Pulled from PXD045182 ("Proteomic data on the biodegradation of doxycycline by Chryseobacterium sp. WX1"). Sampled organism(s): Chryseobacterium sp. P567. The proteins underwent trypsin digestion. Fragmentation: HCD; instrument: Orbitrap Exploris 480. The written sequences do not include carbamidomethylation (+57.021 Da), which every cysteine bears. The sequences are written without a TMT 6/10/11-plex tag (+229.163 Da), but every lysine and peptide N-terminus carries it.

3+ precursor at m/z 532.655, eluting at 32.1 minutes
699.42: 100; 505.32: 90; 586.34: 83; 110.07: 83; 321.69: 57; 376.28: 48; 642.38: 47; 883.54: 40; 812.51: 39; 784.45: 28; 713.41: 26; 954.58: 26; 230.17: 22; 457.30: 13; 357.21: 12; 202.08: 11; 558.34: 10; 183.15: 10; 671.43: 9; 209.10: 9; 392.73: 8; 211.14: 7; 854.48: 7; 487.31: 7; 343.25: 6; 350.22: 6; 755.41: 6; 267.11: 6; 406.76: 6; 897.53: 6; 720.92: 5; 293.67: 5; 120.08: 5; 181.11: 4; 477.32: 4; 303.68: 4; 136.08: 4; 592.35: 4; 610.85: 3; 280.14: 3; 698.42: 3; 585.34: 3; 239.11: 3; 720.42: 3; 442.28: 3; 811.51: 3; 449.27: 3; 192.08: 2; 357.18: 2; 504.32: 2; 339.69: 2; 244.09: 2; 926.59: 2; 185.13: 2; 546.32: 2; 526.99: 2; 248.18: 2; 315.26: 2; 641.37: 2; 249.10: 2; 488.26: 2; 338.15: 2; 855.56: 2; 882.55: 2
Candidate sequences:
#1 LNELLAAHEK: 50%
#2 LNELIAAHEK: 50%
Precursor neutral mass: 1594.943 Da
Assignments (first sequence):
b4	699.42
y2	505.32
b3	586.34
imm(H)	110.07
y3++	321.69
y1	376.28
y3	642.38
b6	883.54
b5	812.51
y5	784.45
y4	713.41
b7	954.58
whole tag	230.17
b2	457.30
y4++	357.21
a3	558.34
a4	671.43
int. AH	209.10
y5++	392.73
y2-H2O	487.31
b1	343.25
int. HE	267.11
y6	897.53
int. AH-CO	181.11
b9++	610.85
int. AAH	280.14
int. HE-CO	239.11
y6++	449.27
int. NEL	357.18
int. NE	244.09
a7	926.59
int. LA	185.13
b8++	546.32
a1	315.26
int. HE-H2O	249.10
int. AHE	338.15